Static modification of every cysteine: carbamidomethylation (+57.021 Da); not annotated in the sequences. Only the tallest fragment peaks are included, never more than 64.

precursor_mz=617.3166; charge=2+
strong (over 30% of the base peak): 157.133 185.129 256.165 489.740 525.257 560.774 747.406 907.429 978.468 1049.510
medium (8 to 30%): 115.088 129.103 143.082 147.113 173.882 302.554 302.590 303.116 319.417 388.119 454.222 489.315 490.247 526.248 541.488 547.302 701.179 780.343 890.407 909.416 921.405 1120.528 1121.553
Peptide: IAAACEESVRK (confident, 99%)
Modifications: only the fixed ones; Calculated monoisotopic mass: 1232.6183 Da; Mass error: +0.3 ppm; Protein: Oxidoreductase YrbE (GEV33_010010, A0A8J6HFN3); Residues: 360-370; Measured neutral mass: 1232.619 Da
Interpreted peaks:
m/z 115.09: int. AA-28
m/z 129.10: y1-18
m/z 143.08: int. AA
m/z 147.11: y1
m/z 157.13: a2
m/z 185.13: b2
m/z 256.17: b3
m/z 454.22: y7^2
m/z 489.32: y4
m/z 489.74: y8^2
m/z 525.26: y9^2
m/z 560.77: y10^2
m/z 747.41: y6
m/z 890.41: y7-17
m/z 907.43: y7
m/z 978.47: y8
m/z 1049.51: y9
m/z 1120.53: y10

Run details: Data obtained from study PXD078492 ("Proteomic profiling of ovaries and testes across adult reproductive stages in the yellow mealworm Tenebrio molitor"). The specimen is from Tenebrio molitor. The study profiles the proteomes of adult yellow mealworm gonads to follow reproductive ageing. Ovaries and testes were taken from one eclosion cohort at 1, 20 and 50 days after eclosion: newly emerged adults, peak oviposition and post-peak. Sample conditions: material: ovary; time: 1 days post-eclosion. Proteins were proteolysed with trypsin. These are HCD spectra acquired on Q Exactive HF.